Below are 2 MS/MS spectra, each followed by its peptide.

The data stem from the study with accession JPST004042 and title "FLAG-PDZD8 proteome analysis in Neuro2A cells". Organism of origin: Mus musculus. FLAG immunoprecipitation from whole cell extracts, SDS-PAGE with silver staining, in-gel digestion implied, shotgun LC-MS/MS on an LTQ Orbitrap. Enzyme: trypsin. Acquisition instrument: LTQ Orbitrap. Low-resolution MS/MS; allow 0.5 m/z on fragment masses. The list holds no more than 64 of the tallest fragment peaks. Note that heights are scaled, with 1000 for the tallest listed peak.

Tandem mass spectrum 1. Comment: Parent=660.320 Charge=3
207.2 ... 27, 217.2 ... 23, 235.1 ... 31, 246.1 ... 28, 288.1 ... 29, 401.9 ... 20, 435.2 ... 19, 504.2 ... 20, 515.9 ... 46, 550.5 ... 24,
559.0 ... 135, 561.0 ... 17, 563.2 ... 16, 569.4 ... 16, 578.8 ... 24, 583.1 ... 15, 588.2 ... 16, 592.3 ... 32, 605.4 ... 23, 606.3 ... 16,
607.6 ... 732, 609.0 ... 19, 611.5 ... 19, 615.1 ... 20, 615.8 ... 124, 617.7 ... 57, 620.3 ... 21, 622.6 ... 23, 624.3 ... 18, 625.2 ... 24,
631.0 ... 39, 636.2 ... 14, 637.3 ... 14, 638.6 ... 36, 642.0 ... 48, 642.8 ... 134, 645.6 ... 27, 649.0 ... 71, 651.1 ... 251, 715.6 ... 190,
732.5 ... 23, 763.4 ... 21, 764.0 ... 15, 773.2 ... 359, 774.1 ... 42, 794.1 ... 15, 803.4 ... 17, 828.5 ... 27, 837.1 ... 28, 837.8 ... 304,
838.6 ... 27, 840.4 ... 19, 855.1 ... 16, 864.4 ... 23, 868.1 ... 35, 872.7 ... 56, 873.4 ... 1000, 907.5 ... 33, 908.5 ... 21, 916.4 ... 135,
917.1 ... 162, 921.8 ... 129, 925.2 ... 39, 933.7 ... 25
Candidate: FSAEDEALSNIAREAEAR (prob. 0.99)
Explained intensity: 52%
Protein match: Leucine-rich repeat flightless-interacting protein 2 (Lrrfip2, Q91WK0)
Measured neutral mass: 1977.938 Da
Peaks accounted for: 207.2 a2, 217.2 b2-18, 235.1 b2, 246.1 y2, 559.0 y10(2+), 615.8 y11(2+) or b12-18(2+), 651.1 y12(2+), 715.6 y13(2+), 773.2 y14(2+), 837.8 y15(2+), 873.4 y16(2+), 916.4 y17(2+)

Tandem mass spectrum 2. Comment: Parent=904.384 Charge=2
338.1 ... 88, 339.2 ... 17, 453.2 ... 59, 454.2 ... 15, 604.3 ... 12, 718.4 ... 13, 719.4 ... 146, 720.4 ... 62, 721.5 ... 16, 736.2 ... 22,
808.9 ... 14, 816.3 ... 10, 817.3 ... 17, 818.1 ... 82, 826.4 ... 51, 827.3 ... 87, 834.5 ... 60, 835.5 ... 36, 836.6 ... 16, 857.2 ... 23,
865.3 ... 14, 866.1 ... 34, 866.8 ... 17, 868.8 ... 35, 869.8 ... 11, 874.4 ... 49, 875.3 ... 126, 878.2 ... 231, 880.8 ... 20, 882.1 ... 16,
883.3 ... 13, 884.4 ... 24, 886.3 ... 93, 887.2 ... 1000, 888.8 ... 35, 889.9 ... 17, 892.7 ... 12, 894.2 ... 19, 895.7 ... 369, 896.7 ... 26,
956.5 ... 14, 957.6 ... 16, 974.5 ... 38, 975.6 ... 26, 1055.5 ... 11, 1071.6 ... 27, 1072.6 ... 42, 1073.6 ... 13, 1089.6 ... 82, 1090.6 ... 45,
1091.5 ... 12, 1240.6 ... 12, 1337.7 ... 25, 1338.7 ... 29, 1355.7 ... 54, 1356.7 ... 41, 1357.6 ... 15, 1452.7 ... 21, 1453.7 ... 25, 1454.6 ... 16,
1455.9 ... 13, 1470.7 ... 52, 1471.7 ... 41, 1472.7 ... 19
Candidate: SWSSRDDYSRDDYR (prob. 0.99)
Explained intensity: 39%
Protein match: Eukaryotic translation initiation factor 4B (Eif4b, Q8BGD9)
Measured neutral mass: 1806.753 Da
Peaks accounted for: 338.1 y2, 453.2 y3, 454.2 y3 isotope, 719.4 b6, 720.4 b6 isotope, 834.5 b7, 835.5 b7 isotope, 895.7 parent-18(2+), 974.5 y7, 975.6 y7 isotope, 1071.6 y8-18, 1072.6 y8-17, 1073.6 y8-17 isotope, 1089.6 y8, 1090.6 y8 isotope, 1240.6 b10, 1337.7 b11-18, 1338.7 b11-17, 1355.7 b11, 1356.7 b11 isotope, 1452.7 b12-18, 1453.7 b12-17, 1454.6 b12-17 isotope, 1470.7 b12, 1471.7 b12 isotope